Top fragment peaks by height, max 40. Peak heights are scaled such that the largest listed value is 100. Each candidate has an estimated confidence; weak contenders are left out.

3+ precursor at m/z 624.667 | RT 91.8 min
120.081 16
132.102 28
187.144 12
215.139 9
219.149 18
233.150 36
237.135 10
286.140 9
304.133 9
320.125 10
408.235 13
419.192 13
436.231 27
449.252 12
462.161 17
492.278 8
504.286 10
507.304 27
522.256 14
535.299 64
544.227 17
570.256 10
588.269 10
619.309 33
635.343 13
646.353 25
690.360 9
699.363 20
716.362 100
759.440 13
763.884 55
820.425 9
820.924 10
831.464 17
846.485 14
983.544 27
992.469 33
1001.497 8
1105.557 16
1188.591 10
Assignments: 132.10 is y1 +I, 233.15 is y2 +T, 436.23 is b4, 535.30 is b5 +V, 846.49 is b8 +PTL, 983.54 is b9 +H, 492.28 is b9++, 699.36 is b13++, 763.88 is b14++ +E, 820.43 is b15++ +L, 215.14 is y2-H2O, 690.36 is b13-H2O++, 408.24 is a4, 507.30 is a5, 237.14 is internal HV, 286.14 is internal PTS, 449.25 is internal PTLH, 544.23 is internal PTSEE, 820.92 is b15++ M+1
Hits: {"LGQHVPTLHPTSEELTI": 0.99}
Modified residues: none; Molecular formula: C83H134N22O27; Calculated monoisotopic mass: 1870.9789 Da; Matched intensity: 50%; Cleavages seen: 8 of 16; Measured neutral mass: 1870.979 Da; Specificity: one end was not made by the enzyme; Order not shown by the fragments: L1-H4, P6-L8, P10-E13

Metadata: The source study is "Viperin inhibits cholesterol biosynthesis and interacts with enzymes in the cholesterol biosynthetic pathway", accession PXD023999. The biological material was derived from Homo sapiens. Sample details: strain: HEK293T; material: cells; genotype: 3x-FLAG-viperin overexpression; treatment: anti-FLAG pull-down; extract: anti-FLAG immunoprecipitation. Peptides were produced with trypsin as the protease. MS instrument: Orbitrap Fusion | fragmentation: HCD.